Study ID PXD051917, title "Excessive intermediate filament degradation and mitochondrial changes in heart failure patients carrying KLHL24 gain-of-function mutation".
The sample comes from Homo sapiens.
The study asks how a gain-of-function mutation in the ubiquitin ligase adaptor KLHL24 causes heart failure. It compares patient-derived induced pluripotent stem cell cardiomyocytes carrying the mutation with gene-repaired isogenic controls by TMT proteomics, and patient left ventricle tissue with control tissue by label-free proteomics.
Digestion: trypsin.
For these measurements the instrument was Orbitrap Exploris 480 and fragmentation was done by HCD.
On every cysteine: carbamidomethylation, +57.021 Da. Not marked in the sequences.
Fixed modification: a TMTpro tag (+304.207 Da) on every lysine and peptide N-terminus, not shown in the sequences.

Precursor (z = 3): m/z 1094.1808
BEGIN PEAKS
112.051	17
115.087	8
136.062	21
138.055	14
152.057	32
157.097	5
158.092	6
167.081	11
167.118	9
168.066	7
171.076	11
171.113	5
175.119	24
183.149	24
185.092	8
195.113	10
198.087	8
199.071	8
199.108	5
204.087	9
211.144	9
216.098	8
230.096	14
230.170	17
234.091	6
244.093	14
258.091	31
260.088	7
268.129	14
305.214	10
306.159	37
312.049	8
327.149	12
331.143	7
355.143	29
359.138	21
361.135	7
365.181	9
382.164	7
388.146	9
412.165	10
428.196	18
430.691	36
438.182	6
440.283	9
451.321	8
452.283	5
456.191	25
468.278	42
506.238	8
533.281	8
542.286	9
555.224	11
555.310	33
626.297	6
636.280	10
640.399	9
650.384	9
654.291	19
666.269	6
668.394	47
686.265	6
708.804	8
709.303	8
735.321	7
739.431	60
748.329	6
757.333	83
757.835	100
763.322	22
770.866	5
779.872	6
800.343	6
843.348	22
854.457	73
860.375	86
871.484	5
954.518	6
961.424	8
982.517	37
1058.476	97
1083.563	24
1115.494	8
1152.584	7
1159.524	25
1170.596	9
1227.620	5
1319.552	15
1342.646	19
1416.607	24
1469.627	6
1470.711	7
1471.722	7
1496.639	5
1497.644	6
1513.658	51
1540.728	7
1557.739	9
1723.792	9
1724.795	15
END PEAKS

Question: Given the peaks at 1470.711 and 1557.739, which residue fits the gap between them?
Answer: Gap: 87.028 | Match: serine (S) | Residue mass: 87.032

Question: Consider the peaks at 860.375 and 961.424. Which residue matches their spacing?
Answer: Spacing 101.049 -> threonine (T), residue mass 101.048.

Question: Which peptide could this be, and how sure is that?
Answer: YSLADQTSGDQSPLPPCTPTPPCAEMR (confidence 99%)

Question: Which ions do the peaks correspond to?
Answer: SP-CO internal (157.097); y1-NH3 (158.092); SP-H2O internal (167.081); PP-CO internal (167.118); TP-CO internal (171.113); y1 (175.119); PL-CO internal (183.149); SP internal (185.092); PP internal (195.113); QS-H2O internal (198.087); TP internal (199.108); PL internal (211.144); QS internal (216.098); PC-CO internal (230.096); DQ internal (244.093); PC internal (258.091); SGD internal (260.088); cleaved tag (305.214); y2 (306.159); PPC internal (355.143); PCT internal (359.138); TSGD internal (361.135); y6^2 (382.164); SGDQ internal (388.146); y7^2 (430.691); a1 (440.283); PPCT internal (456.191); b1 (468.278); y4 (506.238); PPCAE internal (555.224); b2 (555.310); a3 (640.399); b3-H2O (650.384); PPCTPT internal (654.291); y5 (666.269); b3 (668.394); PPCAEM internal (686.265); y12^2 (708.804); y12^2 iso1 (709.303); b4 (739.431); y13-H2O^2 (748.329); y13^2 (757.333); y13^2 iso1 (757.835); y6 (763.322); y7-NH3 (843.348); b5 (854.457); y7 (860.375); a6 (954.518); y8 (961.424); b6 (982.517); y9 (1058.476); b7 (1083.563); b8-H2O (1152.584); y10 (1159.524); b8 (1170.596); b9 (1227.620); y11 (1319.552); b10 (1342.646); y12 (1416.607); b11 (1470.711); b11 iso1 (1471.722); y13-NH3 (1496.639); y13-NH3 iso1 (1497.644); y13 (1513.658); b12 (1557.739); y15 (1723.792); y15 iso1 (1724.795)

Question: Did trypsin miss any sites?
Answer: Count: 0.

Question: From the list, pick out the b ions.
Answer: b1, b2, b3, b4, b5, b6, b7, b8, b9, b10, b11 and b12.

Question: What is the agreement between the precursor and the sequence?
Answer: We calculate m/z 1094.1796, so the error is +1.1 ppm.